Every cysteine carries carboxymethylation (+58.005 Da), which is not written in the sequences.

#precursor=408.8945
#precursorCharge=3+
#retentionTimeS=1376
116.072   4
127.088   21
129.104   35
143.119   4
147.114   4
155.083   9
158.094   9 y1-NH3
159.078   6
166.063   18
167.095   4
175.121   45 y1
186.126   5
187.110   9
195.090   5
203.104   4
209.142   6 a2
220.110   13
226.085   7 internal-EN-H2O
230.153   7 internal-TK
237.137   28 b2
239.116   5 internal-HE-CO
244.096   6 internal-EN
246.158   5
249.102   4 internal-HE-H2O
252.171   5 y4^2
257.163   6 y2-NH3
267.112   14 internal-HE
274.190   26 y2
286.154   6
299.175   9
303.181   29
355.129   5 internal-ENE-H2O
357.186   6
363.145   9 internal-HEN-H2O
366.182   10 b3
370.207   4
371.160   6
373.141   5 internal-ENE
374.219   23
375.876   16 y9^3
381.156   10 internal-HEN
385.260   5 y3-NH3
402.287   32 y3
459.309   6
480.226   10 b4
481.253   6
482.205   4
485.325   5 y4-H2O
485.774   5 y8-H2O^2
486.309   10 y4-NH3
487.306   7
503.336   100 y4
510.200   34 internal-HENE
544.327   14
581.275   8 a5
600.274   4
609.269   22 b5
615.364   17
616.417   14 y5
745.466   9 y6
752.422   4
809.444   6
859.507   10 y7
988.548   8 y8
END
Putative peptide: VHENEITKVR
Assignment confidence: 99%
Matched intensity: 63%
Cleavages seen: 9 of 9
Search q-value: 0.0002
Measured neutral mass: 1223.662 Da

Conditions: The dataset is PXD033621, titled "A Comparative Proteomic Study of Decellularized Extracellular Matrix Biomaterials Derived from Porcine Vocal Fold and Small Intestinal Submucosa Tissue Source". The sample was prepared from Sus scrofa. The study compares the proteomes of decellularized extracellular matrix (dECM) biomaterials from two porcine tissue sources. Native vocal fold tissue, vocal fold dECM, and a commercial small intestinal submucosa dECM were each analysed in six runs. The protein sample was treated with trypsin for digestion. The instrument in this experiment was Orbitrap Fusion.